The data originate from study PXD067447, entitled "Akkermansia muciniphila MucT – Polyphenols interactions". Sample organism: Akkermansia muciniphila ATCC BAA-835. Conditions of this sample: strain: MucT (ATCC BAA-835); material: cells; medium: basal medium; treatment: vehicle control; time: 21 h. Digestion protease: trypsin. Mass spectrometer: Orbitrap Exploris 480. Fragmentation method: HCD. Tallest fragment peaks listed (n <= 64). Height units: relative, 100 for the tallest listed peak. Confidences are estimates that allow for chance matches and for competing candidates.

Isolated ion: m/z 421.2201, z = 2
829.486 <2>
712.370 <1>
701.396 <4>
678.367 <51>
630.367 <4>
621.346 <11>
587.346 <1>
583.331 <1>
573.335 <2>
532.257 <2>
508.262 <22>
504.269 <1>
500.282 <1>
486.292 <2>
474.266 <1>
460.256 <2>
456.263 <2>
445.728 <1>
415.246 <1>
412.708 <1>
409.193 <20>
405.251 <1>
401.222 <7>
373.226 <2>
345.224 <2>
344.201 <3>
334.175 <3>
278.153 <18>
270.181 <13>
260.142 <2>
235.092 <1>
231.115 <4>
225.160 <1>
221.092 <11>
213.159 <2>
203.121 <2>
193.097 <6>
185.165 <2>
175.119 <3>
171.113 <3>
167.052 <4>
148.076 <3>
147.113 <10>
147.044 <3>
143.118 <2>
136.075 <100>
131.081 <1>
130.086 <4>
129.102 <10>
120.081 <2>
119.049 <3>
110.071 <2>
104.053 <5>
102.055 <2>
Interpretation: YGIVMMK (very strong, 99%)
Elemental formula: C38H64N8O9S2
Theoretical neutral mass: 840.4238 Da
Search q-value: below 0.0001
Taxon: Akkermansia muciniphila
Order not shown by the fragments: none
Ion assignments: {"104.053": "immonium M", "129.102": "y(1)-H2O+", "130.086": "y(1)-NH3+", "136.075": "immonium Y", "143.118": "GI-CO internal", "147.113": "y(1)+", "171.113": "GI internal", "185.165": "IV-CO internal", "193.097": "a(2)+", "203.121": "VM-CO internal", "213.159": "IV internal", "221.092": "b(2)+", "231.115": "VM internal", "260.142": "y(2)-H2O+", "270.181": "GIV internal", "278.153": "y(2)+", "334.175": "b(3)+", "344.201": "IVM internal", "401.222": "GIVM internal", "409.193": "y(3)+", "412.708": "precursor-NH3++", "508.262": "y(4)+", "621.346": "y(5)+", "678.367": "y(6)+"}
Probable second peptide in the scan: TGYLKNLEGLR (3+), giving y(1)+ 175.119, y(3)+ 345.224, y(4)+ 474.266, y(6)+ 701.396, y(7)+ 829.486